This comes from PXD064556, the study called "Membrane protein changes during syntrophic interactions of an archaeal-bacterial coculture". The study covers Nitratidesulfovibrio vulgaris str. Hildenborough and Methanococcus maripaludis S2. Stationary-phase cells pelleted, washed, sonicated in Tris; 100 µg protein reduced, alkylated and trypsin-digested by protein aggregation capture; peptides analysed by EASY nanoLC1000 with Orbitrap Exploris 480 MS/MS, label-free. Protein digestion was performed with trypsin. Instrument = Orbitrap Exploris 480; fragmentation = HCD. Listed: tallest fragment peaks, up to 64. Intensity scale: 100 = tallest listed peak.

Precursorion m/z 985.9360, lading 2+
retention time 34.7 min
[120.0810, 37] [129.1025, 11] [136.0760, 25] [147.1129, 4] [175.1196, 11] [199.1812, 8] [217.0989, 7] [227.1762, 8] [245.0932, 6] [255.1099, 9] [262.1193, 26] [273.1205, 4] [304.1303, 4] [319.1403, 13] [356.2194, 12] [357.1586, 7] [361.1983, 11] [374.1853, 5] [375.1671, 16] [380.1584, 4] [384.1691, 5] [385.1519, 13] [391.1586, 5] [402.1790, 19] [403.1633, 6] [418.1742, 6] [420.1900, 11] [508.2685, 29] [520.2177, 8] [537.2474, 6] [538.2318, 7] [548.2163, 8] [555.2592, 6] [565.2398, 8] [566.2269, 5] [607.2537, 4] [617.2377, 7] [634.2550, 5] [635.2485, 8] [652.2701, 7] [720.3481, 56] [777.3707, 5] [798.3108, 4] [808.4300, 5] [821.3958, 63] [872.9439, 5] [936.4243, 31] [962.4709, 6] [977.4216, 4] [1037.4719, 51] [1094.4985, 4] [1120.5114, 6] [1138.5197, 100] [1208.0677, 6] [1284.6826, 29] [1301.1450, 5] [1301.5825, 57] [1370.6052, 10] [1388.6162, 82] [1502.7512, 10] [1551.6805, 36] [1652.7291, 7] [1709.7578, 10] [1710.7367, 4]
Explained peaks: Imm-F = 120.0810, Imm-Y = 136.0760, y1 = 175.1196, b2-NH3 = 245.0932, NGT-H2O internal = 255.1099, b2 = 262.1193, NGT internal = 273.1205, b3 = 319.1403, y2 = 361.1983, b4-H2O = 402.1790, b4-NH3 = 403.1633, b4 = 420.1900, y3 = 508.2685, b5-H2O = 565.2398, b5-NH3 = 566.2269, b6-H2O = 652.2701, y5 = 720.3481, y6 = 821.3958, y7 = 936.4243, parent-NH3²⁺ = 977.4216, y8 = 1037.4719, y9-H2O = 1120.5114, y9 = 1138.5197, y10 = 1301.5825, y11-H2O = 1370.6052, y11 = 1388.6162, y12 = 1551.6805, y13 = 1652.7291, y14 = 1709.7578
Candidates:
1. FNGTYSYTTDTPDFWR (0.99)
Modified residues: none
Molecular formula: C91H119N21O29
Matched intensity: 74%
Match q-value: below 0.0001
From protein: Hydroxymethylglutaryl-CoA synthase (MMP1211, Q6LXY3)
Residues: 176-191
Taxon: Methanococcus maripaludis
Precursor neutral mass: 1969.857 Da
Residues the ladder does not order: F1-N2, P12-D13